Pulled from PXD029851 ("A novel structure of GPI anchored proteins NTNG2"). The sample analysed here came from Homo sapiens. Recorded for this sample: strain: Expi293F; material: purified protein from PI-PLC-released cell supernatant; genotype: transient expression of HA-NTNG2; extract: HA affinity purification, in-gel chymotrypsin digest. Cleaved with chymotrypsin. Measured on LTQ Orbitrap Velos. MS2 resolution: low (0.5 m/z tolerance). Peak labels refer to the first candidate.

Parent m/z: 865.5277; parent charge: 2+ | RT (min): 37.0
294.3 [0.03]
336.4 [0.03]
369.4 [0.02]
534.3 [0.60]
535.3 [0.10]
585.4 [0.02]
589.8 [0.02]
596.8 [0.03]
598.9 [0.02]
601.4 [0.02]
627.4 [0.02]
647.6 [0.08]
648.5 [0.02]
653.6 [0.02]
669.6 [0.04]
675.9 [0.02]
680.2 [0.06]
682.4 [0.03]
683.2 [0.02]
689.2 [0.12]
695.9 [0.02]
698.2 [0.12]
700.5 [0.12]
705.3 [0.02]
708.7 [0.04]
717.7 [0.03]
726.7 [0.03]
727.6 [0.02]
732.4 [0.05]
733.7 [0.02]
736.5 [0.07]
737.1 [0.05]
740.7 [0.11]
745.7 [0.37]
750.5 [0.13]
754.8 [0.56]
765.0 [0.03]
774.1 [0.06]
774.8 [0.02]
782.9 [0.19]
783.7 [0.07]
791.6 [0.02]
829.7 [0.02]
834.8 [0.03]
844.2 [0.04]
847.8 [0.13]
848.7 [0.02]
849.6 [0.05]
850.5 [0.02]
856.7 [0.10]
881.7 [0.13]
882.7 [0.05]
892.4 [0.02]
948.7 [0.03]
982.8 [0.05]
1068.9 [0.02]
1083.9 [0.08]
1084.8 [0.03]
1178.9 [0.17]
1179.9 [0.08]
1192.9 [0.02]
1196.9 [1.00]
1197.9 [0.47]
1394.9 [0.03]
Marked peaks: 336.4 -> y3 | 534.3 -> y5 | 535.3 -> y5 13C | 647.6 -> y6 | 648.5 -> y6 13C | 669.6 -> b6 | 689.2 -> b13-H2O^2 | 698.2 -> b13^2 | 754.8 -> b14^2 | 782.9 -> b7 or b15^2 | 849.6 -> y8 | 850.5 -> y8 13C | 856.7 -> prec-H2O^2 | 881.7 -> b8 | 882.7 -> b8 13C | 948.7 -> y9 | 982.8 -> b9 | 1083.9 -> b10 | 1084.8 -> b10 13C | 1178.9 -> b11-H2O | 1196.9 -> b11 | 1197.9 -> b11 13C | 1394.9 -> b13
What it could be: {"KLKLGEIVTTIPTIGF": "secure"}
Modifications: none; Mass error: +1.1 ppm; Backbone bonds with an ion: 8 of 15; Stretches of unproven order: K1-E6, P12-T13, G15-F16